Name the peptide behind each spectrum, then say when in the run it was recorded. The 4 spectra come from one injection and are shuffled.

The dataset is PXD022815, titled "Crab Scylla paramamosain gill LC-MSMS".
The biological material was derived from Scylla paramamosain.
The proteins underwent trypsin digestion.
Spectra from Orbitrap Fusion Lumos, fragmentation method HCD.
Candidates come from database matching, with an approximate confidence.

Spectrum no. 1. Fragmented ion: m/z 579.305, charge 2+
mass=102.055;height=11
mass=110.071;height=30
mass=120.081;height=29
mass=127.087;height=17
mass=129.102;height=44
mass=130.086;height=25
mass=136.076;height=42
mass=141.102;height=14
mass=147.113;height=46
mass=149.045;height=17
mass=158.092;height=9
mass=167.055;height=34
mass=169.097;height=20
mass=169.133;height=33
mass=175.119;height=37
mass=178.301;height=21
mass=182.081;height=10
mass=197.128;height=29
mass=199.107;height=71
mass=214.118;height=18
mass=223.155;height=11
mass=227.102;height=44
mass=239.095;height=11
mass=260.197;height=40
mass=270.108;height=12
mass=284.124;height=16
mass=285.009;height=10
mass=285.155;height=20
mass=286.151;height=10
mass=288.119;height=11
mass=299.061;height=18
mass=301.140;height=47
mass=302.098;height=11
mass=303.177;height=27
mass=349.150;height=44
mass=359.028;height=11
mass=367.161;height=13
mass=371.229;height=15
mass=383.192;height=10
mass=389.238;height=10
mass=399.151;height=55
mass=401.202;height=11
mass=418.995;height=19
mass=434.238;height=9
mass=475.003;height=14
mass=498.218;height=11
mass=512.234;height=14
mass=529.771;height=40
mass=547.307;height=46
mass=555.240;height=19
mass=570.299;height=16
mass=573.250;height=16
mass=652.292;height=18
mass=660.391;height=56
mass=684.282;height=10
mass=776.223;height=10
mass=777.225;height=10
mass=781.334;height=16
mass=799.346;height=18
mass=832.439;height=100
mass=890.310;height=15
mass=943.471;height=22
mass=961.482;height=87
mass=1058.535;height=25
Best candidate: VPEGDIGTEIK
Est. probability: 99%
Annotated peaks: 147.113 y1, 260.197 y2, 389.238 y3, 547.307 y5, 660.391 y6, 832.439 y8, 961.482 y9, 1058.535 y10, 529.771 y10^2, 197.128 b2, 383.192 b4, 498.218 b5, 129.102 y1-H2O, 130.086 y1-NH3, 371.229 y3-H2O, 943.471 y9-H2O, 169.133 a2, 570.299 parent-H2O^2, 270.108 int. GTE-H2O, 284.124 int. PEG, 288.119 int. GTE, 302.098 int. EGD, 399.151 int. PEGD, 401.202 int. IGTE, 512.234 int. PEGDI, 102.055 imm E
Retention time: 25.9 min

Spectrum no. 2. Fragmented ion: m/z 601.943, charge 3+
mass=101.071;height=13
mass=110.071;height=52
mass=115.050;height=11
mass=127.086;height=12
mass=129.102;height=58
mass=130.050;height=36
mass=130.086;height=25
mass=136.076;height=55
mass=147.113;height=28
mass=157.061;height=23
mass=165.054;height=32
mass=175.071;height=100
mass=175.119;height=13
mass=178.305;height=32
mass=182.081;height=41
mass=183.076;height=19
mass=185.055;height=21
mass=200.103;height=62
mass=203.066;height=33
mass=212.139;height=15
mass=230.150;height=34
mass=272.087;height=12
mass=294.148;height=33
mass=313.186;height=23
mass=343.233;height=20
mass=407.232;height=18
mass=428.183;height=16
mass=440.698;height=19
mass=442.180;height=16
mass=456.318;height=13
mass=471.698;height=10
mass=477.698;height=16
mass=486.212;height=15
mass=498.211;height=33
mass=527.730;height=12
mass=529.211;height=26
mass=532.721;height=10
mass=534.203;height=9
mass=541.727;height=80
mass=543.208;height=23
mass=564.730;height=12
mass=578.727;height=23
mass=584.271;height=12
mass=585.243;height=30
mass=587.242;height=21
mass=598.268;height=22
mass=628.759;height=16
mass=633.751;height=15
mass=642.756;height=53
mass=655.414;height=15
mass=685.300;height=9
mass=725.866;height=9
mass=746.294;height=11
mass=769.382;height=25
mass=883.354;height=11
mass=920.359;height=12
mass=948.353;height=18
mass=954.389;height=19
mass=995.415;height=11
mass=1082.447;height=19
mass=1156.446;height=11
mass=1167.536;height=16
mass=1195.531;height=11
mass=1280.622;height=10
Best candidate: DSSDEEREHAQILM[Oxidation]K
Est. probability: 99%
Annotated peaks: 147.113 y1, 294.148 y2, 407.232 y3, 203.066 b2, 948.353 b8, 543.208 b9^2, 1156.446 b10, 578.727 b10^2, 642.756 b11^2, 129.102 y1-H2O, 130.086 y1-NH3, 230.150 y2-CH4SO, 343.233 y3-CH4SO, 456.318 y4-CH4SO, 655.414 y6-CH4SO, 185.055 b2-H2O, 272.087 b3-H2O, 534.203 b9-H2O^2, 633.751 b11-H2O^2, 175.071 a2, 920.359 a8, 313.186 int. AQI, 101.071 imm Q, 110.071 imm H
Retention time: 16.0 min

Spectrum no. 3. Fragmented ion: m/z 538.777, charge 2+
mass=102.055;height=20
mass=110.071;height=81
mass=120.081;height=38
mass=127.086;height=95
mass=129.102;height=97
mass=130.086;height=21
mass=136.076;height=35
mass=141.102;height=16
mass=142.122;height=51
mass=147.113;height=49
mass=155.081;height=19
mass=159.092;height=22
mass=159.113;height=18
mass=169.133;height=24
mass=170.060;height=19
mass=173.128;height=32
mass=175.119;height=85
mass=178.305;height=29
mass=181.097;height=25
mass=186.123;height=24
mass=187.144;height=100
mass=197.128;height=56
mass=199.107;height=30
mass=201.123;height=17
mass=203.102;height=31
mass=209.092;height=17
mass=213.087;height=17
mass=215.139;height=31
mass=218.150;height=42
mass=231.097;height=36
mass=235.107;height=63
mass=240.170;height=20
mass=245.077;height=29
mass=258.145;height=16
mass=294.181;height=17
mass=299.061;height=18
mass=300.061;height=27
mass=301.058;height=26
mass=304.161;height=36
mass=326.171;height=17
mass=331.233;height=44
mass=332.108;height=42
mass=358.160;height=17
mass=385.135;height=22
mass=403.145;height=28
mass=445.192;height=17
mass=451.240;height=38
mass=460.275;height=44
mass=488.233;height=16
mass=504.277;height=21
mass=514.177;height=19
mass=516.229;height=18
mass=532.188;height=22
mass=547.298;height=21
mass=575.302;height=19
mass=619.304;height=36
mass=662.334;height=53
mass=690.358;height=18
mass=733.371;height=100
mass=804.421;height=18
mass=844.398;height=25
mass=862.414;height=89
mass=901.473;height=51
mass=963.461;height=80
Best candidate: ITEASDELAK
Est. probability: 99%
Annotated peaks: 147.113 y1, 218.150 y2, 331.233 y3, 460.275 y4, 575.302 y5, 662.334 y6, 733.371 y7, 862.414 y8, 963.461 y9, 215.139 b2, 129.102 y1-H2O, 130.086 y1-NH3, 201.123 y2-NH3, 844.398 y8-H2O, 197.128 b2-H2O, 326.171 b3-H2O, 187.144 a2, 332.108 int. SDE, 358.160 int. DEL, 403.145 int. EASD, 445.192 int. SDEL, 102.055 imm E
Retention time: 17.7 min

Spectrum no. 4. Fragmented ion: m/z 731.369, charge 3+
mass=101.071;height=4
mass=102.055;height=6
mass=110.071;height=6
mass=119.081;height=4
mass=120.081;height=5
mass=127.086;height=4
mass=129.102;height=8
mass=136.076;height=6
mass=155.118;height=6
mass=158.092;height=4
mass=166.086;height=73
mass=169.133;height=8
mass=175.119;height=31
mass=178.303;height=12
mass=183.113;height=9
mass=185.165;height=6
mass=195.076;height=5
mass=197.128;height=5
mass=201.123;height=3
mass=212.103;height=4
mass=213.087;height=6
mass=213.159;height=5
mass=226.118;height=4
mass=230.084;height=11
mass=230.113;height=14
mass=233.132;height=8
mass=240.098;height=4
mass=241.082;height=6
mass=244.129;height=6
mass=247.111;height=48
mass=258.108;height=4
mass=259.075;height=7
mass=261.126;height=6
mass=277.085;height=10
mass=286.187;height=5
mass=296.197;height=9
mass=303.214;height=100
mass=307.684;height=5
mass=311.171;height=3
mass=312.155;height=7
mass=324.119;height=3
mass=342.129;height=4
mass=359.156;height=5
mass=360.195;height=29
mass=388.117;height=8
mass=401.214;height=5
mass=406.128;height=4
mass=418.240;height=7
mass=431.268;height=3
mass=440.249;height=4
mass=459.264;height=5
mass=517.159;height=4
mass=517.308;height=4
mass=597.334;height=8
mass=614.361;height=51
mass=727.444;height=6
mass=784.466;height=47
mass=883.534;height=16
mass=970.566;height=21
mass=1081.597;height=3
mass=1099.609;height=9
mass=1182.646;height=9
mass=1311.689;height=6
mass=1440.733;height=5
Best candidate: VM[Oxidation]LVTQEEM[Oxidation]ESVGLPVDKR
Est. probability: 99%
Annotated peaks: 175.119 y1, 303.214 y2, 418.240 y3, 517.308 y4, 614.361 y5, 307.684 y5^2, 727.444 y6, 784.466 y7, 883.534 y8, 970.566 y9, 1099.609 y10, 247.111 b2, 360.195 b3, 459.264 b4, 158.092 y1-NH3, 286.187 y2-NH3, 401.214 y3-NH3, 597.334 y5-NH3, 1081.597 y10-H2O, 1182.646 y11-CH4SO, 1311.689 y12-CH4SO, 1440.733 y13-CH4SO, 183.113 b2-CH4SO, 296.197 b3-CH4SO, 431.268 a4, 169.133 int. PV-CO, 185.165 int. LV-CO, 197.128 int. PV, 201.123 int. VT, 212.103 int. TQ-H2O, 213.159 int. LV, 230.113 int. TQ, 233.132 int. M[Oxidation]L-CO, 240.098 int. QE-H2O, 244.129 int. DK, 258.108 int. QE, 259.075 int. EM[Oxidation]-H2O, 261.126 int. M[Oxidation]L, 277.085 int. EM[Oxidation], 312.155 int. PVD, 359.156 int. TQE, 388.117 int. EEM[Oxidation]-H2O, 406.128 int. EEM[Oxidation], 440.249 int. PVDK, 101.071 imm Q, 102.055 imm E
Retention time: 38.0 min